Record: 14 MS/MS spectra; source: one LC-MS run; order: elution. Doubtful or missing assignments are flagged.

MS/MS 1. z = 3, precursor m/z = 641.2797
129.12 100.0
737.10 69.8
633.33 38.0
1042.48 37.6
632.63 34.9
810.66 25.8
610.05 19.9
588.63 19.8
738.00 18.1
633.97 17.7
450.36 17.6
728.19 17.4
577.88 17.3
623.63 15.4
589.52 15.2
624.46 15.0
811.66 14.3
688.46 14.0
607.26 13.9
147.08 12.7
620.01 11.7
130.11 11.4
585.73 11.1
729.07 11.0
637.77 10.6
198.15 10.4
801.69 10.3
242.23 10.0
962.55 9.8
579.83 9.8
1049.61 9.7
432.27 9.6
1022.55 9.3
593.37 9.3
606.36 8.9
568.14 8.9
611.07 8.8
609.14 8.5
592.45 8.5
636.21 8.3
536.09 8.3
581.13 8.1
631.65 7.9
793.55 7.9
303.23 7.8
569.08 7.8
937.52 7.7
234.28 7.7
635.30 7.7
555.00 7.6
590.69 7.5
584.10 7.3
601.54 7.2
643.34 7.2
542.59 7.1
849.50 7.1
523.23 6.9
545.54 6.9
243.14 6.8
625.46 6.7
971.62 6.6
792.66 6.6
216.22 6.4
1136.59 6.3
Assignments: y6 793.55; y8 937.52; y11²⁺ 688.46; y12²⁺ 737.10; y13²⁺ 810.66; b3 303.23; b4 450.36; b9 1042.48; b11²⁺ 633.33; y1-H2O 129.12; b4-H2O 432.27; y1 or a2 147.08
Possible sequences:
* SSKFPYC(+57.02)DGSHNSH(+57.02)NK (0.60)
* SSKFPYC(+57.02)DGSH(+57.02)NSHNK (0.15)
The site of the modification is ambiguous.

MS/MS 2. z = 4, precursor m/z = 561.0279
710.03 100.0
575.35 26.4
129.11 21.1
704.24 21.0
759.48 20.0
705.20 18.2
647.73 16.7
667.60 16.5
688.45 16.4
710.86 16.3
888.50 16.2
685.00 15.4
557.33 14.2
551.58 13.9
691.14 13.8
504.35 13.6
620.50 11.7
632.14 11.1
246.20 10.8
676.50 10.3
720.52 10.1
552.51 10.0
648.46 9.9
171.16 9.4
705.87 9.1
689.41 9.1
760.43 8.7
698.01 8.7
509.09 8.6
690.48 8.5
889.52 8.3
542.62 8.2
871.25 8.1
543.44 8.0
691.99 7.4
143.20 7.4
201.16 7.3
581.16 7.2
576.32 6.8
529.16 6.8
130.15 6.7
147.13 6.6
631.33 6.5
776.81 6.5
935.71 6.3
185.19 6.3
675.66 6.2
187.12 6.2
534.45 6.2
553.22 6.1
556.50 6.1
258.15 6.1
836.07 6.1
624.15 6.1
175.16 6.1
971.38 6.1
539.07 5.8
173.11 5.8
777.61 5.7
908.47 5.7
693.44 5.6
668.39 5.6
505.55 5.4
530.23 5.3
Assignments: y1 175.16; y2 246.20; y4 504.35; y5 575.35; y6 688.45; y7 759.48; y8 888.50; y9²⁺ 509.09; y12²⁺ 631.33; y16²⁺ 871.25; y17²⁺ 935.71; y18³⁺ 647.73; y20³⁺ 710.03; b2 171.16; a2 143.20; y5-H2O or y15³⁺ 557.33; y5+i 576.32; y6+i 689.41; y7+i 760.43; y8+i 889.52
Possible sequences:
* IGEAEAHRDSGTKEALAEEAR isolated at M+1 (0.99)
Elemental formula: C91H150N30O36

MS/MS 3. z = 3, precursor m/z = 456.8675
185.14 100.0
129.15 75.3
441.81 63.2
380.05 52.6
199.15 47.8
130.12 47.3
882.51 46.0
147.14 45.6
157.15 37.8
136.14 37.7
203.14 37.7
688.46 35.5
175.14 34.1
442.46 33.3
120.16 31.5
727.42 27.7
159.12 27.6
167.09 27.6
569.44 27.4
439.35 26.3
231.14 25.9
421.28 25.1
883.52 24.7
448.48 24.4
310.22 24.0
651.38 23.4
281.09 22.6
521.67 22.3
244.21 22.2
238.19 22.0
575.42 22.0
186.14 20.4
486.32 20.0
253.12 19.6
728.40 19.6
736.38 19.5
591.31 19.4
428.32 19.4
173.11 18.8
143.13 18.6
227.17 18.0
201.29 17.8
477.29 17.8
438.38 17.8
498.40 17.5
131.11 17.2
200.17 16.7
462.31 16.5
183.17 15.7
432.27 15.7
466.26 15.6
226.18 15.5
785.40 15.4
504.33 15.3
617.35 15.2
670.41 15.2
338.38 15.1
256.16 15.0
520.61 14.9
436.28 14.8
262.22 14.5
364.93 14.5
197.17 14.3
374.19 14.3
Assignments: y1 147.14; y3 462.31; y4 591.31; y5²⁺ 364.93; y6 785.40; y7 882.51; y7²⁺ 441.81; y8²⁺ 477.29; y10²⁺ 569.44; y10³⁺ 380.05; b2 231.14; b5 486.32; y1-H2O 129.15; b3-H2O 310.22; a2 203.14; Imm-W 159.12; y7+i 883.52
Possible sequences:
* DDPSAPGHEWEK isolated at M+1 (0.99)
Elemental formula: C59H82N16O22

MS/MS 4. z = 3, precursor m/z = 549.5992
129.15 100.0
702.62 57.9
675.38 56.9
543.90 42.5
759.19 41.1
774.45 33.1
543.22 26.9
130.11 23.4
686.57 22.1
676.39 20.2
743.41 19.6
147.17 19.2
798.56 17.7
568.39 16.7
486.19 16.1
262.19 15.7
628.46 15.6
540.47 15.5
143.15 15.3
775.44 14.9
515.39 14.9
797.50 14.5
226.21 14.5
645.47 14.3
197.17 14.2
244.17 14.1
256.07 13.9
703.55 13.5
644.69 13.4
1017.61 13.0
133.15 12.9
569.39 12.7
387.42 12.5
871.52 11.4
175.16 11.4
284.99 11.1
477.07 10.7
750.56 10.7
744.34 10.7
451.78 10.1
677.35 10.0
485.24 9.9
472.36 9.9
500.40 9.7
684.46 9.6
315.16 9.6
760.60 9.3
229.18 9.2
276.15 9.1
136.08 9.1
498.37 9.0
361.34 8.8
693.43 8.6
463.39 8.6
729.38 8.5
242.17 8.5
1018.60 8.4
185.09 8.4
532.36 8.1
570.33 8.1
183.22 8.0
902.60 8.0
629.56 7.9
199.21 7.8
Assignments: y1 147.17; y2 276.15; y4 500.40; y6 743.41; b2 185.09; b5 515.39; b6 628.46; b10 1017.61; b14²⁺ 750.56; y1-H2O 129.15; y6+i 744.34
Possible sequences:
* ALC(+57.02)GILSSTNESHEK isolated at M+1 (0.99)
Elemental formula: C67H112N20O26S

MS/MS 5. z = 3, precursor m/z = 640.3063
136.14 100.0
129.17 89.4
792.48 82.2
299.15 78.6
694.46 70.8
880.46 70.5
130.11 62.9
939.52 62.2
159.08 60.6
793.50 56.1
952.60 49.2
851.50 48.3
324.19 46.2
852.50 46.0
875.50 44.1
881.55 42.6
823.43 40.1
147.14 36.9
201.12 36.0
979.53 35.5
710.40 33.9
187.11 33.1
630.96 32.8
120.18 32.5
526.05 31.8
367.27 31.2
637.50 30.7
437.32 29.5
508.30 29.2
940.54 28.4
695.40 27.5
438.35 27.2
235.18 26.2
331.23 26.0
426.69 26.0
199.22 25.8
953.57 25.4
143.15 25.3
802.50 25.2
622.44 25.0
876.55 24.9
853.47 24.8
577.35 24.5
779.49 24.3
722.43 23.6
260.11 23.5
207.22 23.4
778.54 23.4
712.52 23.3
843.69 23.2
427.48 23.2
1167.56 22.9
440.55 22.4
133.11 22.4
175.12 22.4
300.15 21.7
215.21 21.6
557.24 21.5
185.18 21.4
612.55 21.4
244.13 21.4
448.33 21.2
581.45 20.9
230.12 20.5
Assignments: y1 147.14; y2 260.11; y4 448.33; y5 577.35; y7 792.48; y8 939.52; b2 187.11; b3 324.19; b4 437.32; b5 508.30; b6 637.50; b7 694.46; b8 880.46; b9 979.53; b14²⁺ 779.49; y1-H2O 129.17; Imm-W 159.08; b7+i 695.40; b8+i 881.55; y8+i 940.54
Possible sequences:
* DAHLAEGWVM(+15.99)SQESTLK isolated at M+1 (0.99)
Elemental formula: C82H128N22O29S

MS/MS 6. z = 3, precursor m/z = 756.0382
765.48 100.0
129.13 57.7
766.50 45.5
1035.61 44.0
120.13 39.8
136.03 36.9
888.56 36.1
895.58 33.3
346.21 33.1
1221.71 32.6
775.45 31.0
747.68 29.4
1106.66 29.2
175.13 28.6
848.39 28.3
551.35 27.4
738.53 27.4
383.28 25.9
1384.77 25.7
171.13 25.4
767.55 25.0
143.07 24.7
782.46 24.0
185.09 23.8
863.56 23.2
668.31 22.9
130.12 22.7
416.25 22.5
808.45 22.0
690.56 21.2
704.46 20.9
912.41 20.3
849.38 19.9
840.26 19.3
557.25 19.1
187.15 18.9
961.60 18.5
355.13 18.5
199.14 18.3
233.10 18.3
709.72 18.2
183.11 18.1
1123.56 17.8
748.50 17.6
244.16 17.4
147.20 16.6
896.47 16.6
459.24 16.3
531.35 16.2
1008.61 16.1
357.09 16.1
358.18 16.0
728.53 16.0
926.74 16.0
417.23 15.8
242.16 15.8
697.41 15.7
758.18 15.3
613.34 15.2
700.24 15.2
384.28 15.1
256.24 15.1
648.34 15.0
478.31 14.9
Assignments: y1 175.13; y3 416.25; y4 531.35; y5 668.31; y6 765.48; y6²⁺ 383.28; y7 912.41; y15²⁺ 840.26; b2 199.14; b3 346.21; b4 459.24; y8-NH3 1008.61; a2 171.13; Imm-F 120.13; Imm-Y 136.03; y6+i 766.50
Possible sequences:
* TPFLQSGTSYASLM(+15.99)PHDLQR isolated at M+1 (0.99)
Elemental formula: C99H153N27O32S

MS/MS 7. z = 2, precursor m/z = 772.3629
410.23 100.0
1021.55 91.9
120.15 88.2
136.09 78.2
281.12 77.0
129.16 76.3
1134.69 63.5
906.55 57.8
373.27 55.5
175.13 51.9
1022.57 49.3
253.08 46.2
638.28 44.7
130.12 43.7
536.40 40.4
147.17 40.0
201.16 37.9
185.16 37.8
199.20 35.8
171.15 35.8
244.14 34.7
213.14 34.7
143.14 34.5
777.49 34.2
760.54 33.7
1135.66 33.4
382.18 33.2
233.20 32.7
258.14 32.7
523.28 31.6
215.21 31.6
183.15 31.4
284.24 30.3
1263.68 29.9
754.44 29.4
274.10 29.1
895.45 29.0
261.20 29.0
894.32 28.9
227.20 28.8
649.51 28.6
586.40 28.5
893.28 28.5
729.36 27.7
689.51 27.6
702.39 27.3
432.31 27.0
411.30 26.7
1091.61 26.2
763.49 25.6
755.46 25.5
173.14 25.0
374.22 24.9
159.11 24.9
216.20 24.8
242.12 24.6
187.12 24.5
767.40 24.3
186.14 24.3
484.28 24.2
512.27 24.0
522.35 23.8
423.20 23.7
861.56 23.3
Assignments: y1 175.13; y4 536.40; y5 649.51; y6 777.49; y7 906.55; y8 1021.55; y9 1134.69; y10 1263.68; b2 281.12; b3 410.23; b4 523.28; b5 638.28; b6 767.40; b7 895.45; a2 253.08; a3 382.18; parent-H2O²⁺ 763.49; Imm-F 120.15; b3+i 411.30; y8+i 1022.57; y9+i 1135.66
Possible sequences:
* C(+39.99)HELDEQITFLR (0.75)

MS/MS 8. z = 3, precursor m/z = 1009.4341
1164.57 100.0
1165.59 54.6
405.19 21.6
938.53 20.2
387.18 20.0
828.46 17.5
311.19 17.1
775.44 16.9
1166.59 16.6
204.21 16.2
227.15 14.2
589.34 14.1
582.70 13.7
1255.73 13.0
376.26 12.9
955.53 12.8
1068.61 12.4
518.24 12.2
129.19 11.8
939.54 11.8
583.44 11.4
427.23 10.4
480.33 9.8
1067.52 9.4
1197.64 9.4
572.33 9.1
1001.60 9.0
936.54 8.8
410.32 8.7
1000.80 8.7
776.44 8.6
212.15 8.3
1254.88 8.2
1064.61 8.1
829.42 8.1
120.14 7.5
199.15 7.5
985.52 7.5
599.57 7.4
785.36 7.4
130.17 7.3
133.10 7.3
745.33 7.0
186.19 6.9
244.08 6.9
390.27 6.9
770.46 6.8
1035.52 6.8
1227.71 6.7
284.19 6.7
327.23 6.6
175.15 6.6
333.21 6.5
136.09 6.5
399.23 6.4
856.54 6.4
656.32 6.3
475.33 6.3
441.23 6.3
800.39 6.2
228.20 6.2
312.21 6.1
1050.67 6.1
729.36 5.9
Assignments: y1 175.15; y4 376.26; y5 475.33; y6 589.34; y7 775.44; y8 938.53; y9 1067.52; y10 1164.57; b3 405.19; b4 518.24; b6 729.36; b7 828.46; b11 1227.71; y6-NH3 572.33; y16-H2O²⁺ 955.53; y21-H2O²⁺ 1197.64; b2-H2O 227.15; b3-H2O 387.18; a7 800.39; Imm-Y 136.09; y7+i 776.44; b7+i 829.42; y8+i 939.54; y10+i 1165.59
Possible sequences:
* C(+39.99)TC(+57.02)LPNVVGDKC(+57.02)DSC(+57.02)IPEYWNVGSGR (0.75)

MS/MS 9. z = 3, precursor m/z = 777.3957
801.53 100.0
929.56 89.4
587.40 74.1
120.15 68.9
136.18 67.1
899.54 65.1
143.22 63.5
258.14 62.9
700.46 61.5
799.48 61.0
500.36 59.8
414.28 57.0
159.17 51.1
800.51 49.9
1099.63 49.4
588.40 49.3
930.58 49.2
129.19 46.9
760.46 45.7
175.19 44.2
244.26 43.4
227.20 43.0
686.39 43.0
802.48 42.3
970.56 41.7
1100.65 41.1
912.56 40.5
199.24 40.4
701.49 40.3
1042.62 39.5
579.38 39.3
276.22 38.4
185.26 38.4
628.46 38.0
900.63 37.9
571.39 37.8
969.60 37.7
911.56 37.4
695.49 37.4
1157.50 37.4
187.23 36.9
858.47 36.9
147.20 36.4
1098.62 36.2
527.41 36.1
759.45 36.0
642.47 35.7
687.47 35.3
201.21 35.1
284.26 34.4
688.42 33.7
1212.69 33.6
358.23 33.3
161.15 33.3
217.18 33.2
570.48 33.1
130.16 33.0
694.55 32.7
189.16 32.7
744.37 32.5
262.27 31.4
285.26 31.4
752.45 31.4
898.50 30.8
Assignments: y1 175.19; y4 500.36; y5 587.40; y6 700.46; y7 801.53; y8 929.56; y9 1042.62; b3 414.28; b4 527.41; b5 642.47; b7 858.47; a1 143.22; y7+i 802.48; y8+i 930.58
Possible sequences:
* (+57.02)-LNEIDTDSETLLQTISPEVR (0.75)

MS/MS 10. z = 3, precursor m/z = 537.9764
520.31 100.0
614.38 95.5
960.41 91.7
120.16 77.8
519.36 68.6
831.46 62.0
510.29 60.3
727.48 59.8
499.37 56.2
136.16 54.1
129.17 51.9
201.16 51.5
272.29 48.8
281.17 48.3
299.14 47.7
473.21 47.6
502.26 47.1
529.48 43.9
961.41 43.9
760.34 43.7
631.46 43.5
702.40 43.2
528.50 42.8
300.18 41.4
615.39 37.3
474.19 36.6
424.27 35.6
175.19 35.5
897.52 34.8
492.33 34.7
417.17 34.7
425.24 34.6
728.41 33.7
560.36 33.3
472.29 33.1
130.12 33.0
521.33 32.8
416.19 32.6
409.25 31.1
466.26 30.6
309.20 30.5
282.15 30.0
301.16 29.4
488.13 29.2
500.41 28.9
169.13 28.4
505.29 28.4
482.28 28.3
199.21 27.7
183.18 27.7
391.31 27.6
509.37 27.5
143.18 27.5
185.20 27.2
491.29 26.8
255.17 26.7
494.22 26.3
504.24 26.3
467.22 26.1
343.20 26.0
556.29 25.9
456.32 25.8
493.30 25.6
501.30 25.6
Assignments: y1 175.19; y2 272.29; y4 499.37; y5 614.38; y6 727.48; y8 897.52; b2 201.16; b5 502.26; y2-NH3 255.17; y4-NH3 482.28; b2-H2O 183.18; y5+i 615.39; y6+i 728.41
Possible sequences:
* LSTEAVLGLLDNIPR isolated at M+1 (0.99)
Elemental formula: C71H123N19O23

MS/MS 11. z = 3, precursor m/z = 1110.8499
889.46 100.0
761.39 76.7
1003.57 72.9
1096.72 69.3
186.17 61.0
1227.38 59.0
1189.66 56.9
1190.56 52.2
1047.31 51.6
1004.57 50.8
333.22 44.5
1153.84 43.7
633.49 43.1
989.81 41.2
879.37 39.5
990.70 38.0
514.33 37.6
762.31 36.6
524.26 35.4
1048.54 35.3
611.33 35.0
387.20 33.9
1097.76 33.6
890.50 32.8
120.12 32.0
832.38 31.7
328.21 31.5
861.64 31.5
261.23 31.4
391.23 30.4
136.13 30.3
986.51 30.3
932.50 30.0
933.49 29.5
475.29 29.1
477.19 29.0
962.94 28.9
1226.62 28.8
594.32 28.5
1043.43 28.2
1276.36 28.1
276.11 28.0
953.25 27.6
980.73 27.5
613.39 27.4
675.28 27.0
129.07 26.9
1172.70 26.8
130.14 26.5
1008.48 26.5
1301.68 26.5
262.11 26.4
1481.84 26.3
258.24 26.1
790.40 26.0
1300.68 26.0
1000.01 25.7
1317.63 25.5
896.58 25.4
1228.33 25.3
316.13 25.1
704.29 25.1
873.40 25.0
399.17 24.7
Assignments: y2 276.11; y3 391.23; y5 633.49; y6 704.29; y7 761.39; y8 832.38; y9 889.46; y10 1003.57; y11 1189.66; y12 1317.63; y14²⁺ 790.40; y18²⁺ 989.81; y19²⁺ 1047.31; y20²⁺ 1096.72; y22²⁺ 1226.62; y27³⁺ 1000.01; b2 186.17; b3 333.22; y2-H2O 258.24; y11-NH3 1172.70; y12-NH3 1300.68; y18-H2O²⁺ 980.73; b3-NH3 316.13; b9-NH3 1008.48; y23²⁺ or b23-H2O²⁺ 1276.36; Imm-F 120.12; Imm-Y 136.13; y7+i 762.31; y9+i 890.50; y10+i 1004.57; y11+i 1190.56; y12-NH3+i 1301.68
Possible sequences:
* ANM(+15.99)TDDDVFIVDLGLDVYQWNGAGANKDEK isolated at M+1 (0.95)
Elemental formula: C144H217N37O52S

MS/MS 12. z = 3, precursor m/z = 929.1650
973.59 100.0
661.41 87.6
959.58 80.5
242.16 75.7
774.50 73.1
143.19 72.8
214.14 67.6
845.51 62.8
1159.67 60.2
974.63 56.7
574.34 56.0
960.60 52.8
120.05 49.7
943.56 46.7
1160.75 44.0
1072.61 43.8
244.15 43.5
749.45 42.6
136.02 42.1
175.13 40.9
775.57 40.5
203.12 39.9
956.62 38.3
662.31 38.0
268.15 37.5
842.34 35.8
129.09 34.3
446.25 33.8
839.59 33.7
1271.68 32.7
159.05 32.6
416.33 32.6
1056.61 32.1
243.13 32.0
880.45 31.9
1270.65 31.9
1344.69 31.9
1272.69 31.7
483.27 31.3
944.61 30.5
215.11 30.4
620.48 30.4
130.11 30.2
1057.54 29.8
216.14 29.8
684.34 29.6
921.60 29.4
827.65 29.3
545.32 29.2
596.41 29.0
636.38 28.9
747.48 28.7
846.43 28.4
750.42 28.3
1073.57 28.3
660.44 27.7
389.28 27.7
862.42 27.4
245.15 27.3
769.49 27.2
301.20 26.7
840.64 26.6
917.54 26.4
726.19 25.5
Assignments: y1 175.13; y4 416.33; y6 574.34; y7 661.41; y8 774.50; y9 845.51; y10 973.59; y11 1072.61; y12 1159.67; y14 1344.69; b2 242.16; b3 389.28; b4 446.25; b5 545.32; b6 660.44; b7 747.48; b9 943.56; b10 1056.61; b12 1271.68; b12²⁺ 636.38; b15-H2O²⁺ 769.49; a1 143.19; a2 214.14; Imm-F 120.05; y7+i 662.31; y8+i 775.57; y9+i 846.43; b9+i 944.61; y10+i 974.63; y11+i 1073.57; y12+i 1160.75
Possible sequences:
* (+57.02)-LAFGVDSPVITNGLNASVQAISGTGALR (0.65)

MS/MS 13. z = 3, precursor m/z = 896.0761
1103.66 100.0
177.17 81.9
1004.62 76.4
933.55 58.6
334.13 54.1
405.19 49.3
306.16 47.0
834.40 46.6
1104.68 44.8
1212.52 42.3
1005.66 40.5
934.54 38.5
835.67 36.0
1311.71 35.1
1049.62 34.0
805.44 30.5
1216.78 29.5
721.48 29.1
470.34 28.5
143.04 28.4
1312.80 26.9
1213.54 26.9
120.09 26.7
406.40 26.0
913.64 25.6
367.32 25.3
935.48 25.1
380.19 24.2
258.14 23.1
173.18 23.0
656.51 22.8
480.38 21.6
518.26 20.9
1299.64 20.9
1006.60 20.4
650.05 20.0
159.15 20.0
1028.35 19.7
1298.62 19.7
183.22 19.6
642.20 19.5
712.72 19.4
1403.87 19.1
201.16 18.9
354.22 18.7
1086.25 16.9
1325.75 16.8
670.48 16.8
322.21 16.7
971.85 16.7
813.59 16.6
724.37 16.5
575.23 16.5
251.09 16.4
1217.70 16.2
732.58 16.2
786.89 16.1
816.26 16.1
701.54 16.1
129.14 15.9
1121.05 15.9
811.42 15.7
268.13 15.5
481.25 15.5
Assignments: y7 805.44; y9 1049.62; y10 1212.52; y11 1325.75; y13²⁺ 813.59; y15²⁺ 913.64; y17²⁺ 1028.35; b2 334.13; b3 405.19; b4 518.26; y1-H2O 129.14; a1 177.17; a2 306.16; Imm-F 120.09; Imm-W 159.15; y10+i 1213.54
Possible sequences:
* (+57.02)-FEAILDDAENWLYDEGEEQSKK (0.65)
* FE(+57.02)AILDDAENWLYDEGEEQSKK (0.05)
The site of the modification is ambiguous.

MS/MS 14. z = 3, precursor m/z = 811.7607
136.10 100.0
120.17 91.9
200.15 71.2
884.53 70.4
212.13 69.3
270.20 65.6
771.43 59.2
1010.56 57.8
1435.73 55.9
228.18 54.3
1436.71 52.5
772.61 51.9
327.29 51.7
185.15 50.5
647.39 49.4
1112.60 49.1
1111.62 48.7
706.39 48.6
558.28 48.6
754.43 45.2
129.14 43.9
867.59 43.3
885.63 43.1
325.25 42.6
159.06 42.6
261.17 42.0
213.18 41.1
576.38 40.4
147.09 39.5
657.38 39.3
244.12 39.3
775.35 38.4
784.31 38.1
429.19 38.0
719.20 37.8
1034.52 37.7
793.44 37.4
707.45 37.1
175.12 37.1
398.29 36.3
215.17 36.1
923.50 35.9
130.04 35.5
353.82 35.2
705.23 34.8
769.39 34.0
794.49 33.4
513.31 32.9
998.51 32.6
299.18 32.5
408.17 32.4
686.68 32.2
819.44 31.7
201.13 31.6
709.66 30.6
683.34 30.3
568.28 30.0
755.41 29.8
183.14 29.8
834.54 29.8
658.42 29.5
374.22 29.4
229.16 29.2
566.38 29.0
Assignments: y1 147.09; y2 261.17; y4 576.38; y5 647.39; y7 923.50; y8 1010.56; y9 1111.62; y12 1435.73; y13²⁺ 775.35; b2 228.18; b3 327.29; b4 398.29; b5 558.28; b6 657.38; b7 771.43; b8 884.53; y1-H2O 129.14; a2 200.15; a3 299.18; Imm-Y 136.10; Imm-W 159.06; b8+i 885.63; y12+i 1436.71
Possible sequences:
* NLVAC(+57.02)VNIIPNITSIYAWENK isolated at M+1 (0.98)
Elemental formula: C110H174N28O32S

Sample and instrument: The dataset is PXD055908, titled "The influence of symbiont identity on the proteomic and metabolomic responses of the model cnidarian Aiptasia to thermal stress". The sample was obtained from Exaiptasia diaphana. Proteolytic enzyme: trypsin. The spectra come from Orbitrap Fusion Lumos, and fragmentation was by HCD. Expect fragment mass errors of up to 0.5 m/z.